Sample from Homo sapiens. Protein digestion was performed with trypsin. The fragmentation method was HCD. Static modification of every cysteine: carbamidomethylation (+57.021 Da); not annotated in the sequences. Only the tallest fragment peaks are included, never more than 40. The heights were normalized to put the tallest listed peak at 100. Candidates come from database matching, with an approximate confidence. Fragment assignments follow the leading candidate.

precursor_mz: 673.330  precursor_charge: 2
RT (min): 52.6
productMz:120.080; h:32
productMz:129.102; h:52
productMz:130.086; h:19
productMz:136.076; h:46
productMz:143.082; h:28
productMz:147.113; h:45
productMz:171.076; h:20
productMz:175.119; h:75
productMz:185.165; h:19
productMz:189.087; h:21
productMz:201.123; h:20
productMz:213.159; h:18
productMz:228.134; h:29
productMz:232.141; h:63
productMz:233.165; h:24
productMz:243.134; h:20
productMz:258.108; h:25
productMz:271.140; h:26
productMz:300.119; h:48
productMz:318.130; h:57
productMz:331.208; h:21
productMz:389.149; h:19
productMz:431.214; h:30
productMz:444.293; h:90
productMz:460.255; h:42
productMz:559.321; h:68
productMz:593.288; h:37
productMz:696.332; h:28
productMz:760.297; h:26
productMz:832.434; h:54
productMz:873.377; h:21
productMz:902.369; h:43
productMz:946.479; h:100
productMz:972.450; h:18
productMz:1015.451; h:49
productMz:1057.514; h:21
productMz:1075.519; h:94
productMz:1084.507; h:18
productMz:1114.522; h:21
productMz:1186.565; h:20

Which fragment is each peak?
175.12 y1, 232.14 y2, 331.21 y3, 444.29 y4, 559.32 y5, 832.43 y7, 946.48 y8, 1075.52 y9, 143.08 b1, 271.14 b2, 902.37 b7, 1015.45 b8, 1114.52 b9, 1057.51 y9-18, 593.29 y10-18^2, 185.17 internal-LV-28, 213.16 internal-LV, 258.11 internal-QE, 389.15 internal-CID

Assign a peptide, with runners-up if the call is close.
[+43.0058]-VQENCIDLVGR, probability 99%

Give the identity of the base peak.
You are looking at y8 at m/z 946.479, which corresponds to the last 8 residues (NCIDLVGR), charge 1+.

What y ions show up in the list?
y1, y2, y3, y4, y5, y7, y8 and y9.

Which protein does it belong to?
Splicing factor 3B subunit 1 (SF3B1, O75533), residues 1031 to 1041.